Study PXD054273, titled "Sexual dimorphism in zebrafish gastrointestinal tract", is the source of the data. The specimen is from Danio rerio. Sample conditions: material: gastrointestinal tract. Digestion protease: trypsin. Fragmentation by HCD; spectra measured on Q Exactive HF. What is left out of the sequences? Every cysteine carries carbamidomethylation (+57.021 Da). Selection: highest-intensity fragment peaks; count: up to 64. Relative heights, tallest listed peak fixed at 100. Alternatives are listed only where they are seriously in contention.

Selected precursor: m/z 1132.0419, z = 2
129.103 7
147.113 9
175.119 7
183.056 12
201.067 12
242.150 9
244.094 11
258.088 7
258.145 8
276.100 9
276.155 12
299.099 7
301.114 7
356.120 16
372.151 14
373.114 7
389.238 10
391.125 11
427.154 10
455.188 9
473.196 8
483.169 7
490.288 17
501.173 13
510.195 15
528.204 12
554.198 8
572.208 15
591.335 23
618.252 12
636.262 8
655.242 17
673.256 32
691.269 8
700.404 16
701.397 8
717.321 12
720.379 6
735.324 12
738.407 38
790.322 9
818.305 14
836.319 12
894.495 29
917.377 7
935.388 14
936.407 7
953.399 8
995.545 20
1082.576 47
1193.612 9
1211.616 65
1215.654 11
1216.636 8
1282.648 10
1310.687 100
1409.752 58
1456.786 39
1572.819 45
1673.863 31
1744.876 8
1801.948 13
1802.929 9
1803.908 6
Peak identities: y(1)-H2O at 129.103 | y(1) at 147.113 | internal GDA at 244.094 | b(2)-H2O at 258.088 | y(2)-H2O at 258.145 | b(2) at 276.100 | y(2) at 276.155 | internal GDAG at 301.114 | b(3)-H2O at 373.114 | y(3) at 389.238 | b(3) at 391.125 | y(4) at 490.288 | b(5)-H2O at 501.173 | b(6)-H2O at 572.208 | y(5) at 591.335 | b(7)-H2O at 673.256 | b(7) at 691.269 | y(6) at 738.407 | b(8)-H2O at 836.319 | y(8) at 894.495 | b(9)-H2O at 935.388 | b(9) at 953.399 | y(9) at 995.545 | y(10) at 1082.576 | y(11)-H2O at 1193.612 | y(11) at 1211.616 | y(12) at 1310.687 | y(13) at 1409.752 | y(14) at 1572.819 | y(15) at 1673.863
Shortlist:
  W[Dioxidation]GDAGATYVVESTGVFTTIEK, probable
PTMs: dioxidation on W1; Chemical formula: C101H151N23O36; Explained intensity: 64%; Backbone bonds with an ion: 16 of 20; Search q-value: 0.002; Protein's organism: Danio rerio; Neutral mass: 2262.069 Da; Stretches of unproven order: W1-G2, A4-A6, G14-V15